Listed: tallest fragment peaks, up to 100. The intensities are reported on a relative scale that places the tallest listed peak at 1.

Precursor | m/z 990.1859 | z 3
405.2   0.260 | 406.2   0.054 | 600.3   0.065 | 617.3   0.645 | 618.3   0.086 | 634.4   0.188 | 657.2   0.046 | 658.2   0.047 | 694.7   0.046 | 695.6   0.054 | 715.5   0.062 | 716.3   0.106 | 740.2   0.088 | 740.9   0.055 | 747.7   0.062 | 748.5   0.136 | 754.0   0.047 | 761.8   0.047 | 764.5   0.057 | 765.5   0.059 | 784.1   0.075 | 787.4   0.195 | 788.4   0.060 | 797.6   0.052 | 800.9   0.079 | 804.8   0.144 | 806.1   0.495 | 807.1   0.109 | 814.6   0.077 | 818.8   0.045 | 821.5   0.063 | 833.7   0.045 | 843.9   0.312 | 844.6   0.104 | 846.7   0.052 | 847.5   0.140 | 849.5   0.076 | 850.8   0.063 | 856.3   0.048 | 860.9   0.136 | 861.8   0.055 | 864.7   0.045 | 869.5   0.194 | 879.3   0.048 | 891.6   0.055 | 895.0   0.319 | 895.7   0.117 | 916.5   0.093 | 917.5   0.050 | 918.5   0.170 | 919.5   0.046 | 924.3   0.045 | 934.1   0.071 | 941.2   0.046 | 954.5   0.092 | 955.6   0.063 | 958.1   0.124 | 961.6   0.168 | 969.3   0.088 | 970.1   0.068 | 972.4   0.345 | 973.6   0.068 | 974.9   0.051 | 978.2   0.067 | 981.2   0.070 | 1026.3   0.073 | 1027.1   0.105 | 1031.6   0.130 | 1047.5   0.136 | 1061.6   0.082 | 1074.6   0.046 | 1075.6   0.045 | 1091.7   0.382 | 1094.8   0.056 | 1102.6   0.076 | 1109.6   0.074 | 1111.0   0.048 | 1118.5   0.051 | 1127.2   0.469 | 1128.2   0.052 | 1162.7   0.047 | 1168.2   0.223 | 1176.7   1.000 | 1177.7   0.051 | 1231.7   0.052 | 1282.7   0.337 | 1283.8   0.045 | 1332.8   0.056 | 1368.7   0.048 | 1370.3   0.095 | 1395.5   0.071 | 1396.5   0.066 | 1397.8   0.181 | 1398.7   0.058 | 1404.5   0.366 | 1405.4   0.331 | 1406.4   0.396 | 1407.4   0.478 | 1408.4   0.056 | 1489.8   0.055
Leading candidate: [+304.2071]-TLDNVAIAEEEK[+304.2071]MEAVPDTER (prob. 0.99)
Modifications: a TMTpro tag on the N-terminus and a TMTpro tag on K12
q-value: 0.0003
Organism: Rattus norvegicus
Precursor neutral mass: 2967.536 Da
Matched peaks:
  405.2 y3
  617.3 y5
  716.3 y6
  787.4 y7
  916.5 y8
  1047.5 y9
  740.2 y10(2+)
  804.8 y11(2+)
  869.5 y12(2+)
  934.1 y13(2+)
  969.3 y14(2+)
  1061.6 y16(2+)
  1111.0 y17(2+)
  634.4 b3
  748.5 b4
  847.5 b5
  918.5 b6
  1031.6 b7
  1102.6 b8
  1231.7 b9
  1489.8 b11
  961.6 b12(2+)
  1027.1 b13(2+)
  1091.7 b14(2+)
  1127.2 b15(2+)
  1176.7 b16(2+)
  1397.8 b20(2+)
  618.3 y5 isotope
  788.4 y7 isotope
  917.5 y8 isotope
  919.5 b6 isotope

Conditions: organism=Rattus norvegicus. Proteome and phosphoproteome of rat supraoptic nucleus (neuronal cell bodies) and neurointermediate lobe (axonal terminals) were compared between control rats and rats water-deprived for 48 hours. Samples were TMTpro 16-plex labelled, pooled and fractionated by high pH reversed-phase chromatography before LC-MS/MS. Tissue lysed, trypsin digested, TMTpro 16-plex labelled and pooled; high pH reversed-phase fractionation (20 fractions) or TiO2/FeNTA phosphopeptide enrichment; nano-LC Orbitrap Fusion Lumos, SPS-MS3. Protein cleavage by trypsin. Instrument: Orbitrap Fusion Lumos (fragmentation by CID). Fragments were measured at unit resolution, so match them within 0.5 m/z.